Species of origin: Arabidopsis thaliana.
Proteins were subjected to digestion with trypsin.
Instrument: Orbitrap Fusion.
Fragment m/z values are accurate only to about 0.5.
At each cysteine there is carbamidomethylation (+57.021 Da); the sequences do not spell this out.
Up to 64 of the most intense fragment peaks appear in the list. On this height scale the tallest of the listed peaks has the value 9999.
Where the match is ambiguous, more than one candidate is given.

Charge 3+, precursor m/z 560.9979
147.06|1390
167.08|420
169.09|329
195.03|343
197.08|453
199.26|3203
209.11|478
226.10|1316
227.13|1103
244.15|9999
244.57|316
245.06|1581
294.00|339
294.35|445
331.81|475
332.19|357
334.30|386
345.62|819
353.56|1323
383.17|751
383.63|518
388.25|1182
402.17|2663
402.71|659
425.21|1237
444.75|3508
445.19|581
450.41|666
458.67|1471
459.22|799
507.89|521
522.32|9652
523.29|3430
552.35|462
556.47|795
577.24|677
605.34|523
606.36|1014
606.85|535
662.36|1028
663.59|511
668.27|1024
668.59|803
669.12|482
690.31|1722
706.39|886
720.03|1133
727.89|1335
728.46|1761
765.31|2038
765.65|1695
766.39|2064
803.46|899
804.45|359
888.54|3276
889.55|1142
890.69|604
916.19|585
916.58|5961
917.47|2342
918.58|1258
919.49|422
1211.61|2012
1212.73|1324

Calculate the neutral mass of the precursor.
Neutral mass = 3 × (m/z − 1.00728) = 1679.972 Da.

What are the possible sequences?
LIGHREPIPPVLDPK (0.99)

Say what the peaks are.
mz,ion
244.15,y2
916.58,b8
199.26,a2
402.17,b7++
917.47,b8 13C
765.31,y7
458.67,b8++
147.06,y1
727.89,y13++
353.56,b6++
226.10,y2-H2O
662.36,b12++
668.27,y6
803.46,b7
706.39,b6
383.17,y7++
577.24,b5
605.34,b11++
209.11,b2-H2O
804.45,b7 13C

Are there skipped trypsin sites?
1 left uncut: after R5.

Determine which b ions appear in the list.
b5, b6, b7, b8, b11 and b12.